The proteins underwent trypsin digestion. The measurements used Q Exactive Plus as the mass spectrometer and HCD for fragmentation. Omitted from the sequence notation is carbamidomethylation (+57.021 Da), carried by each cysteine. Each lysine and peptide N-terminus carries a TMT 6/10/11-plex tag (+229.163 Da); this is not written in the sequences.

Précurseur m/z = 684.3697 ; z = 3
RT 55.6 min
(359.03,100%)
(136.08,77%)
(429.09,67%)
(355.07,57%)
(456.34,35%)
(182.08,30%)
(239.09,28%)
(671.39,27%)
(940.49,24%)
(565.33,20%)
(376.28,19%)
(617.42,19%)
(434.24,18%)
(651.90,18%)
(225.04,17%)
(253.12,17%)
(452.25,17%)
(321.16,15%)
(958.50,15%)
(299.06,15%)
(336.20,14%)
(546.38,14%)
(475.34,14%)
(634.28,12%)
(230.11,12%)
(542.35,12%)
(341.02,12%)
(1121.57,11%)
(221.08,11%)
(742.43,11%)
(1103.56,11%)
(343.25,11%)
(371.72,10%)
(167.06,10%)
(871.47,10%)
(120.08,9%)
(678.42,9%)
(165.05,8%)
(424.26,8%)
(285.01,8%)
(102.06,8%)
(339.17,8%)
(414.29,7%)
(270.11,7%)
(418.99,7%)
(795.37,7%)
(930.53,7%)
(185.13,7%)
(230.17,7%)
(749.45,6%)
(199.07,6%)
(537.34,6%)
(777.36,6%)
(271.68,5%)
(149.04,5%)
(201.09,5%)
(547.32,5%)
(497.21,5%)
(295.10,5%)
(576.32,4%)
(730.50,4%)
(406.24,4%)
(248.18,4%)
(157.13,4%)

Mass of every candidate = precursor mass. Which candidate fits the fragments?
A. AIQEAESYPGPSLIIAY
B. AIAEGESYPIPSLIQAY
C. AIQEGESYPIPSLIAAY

A = AIQEAESYPGPSLIIAY. Looking at matched b and y ions, we get 10 for A, 4 for B and 5 for C.

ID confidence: 98%
Interpreted peaks: 102.06 = imm E; 136.08 = imm Y; 182.08 = y1+; 230.17 = tag ion; 253.12 = y2+; 339.17 = PGPS internal; 414.29 = b2+; 452.25 = PGPSL internal; 542.35 = b3+; 565.33 = PGPSLI internal; 671.39 = b4+; 742.43 = b5+; 871.47 = b6+; 930.53 = y9+; 940.49 = b7-H2O+; 958.50 = b7+; 1103.56 = b8-H2O+; 1121.57 = b8+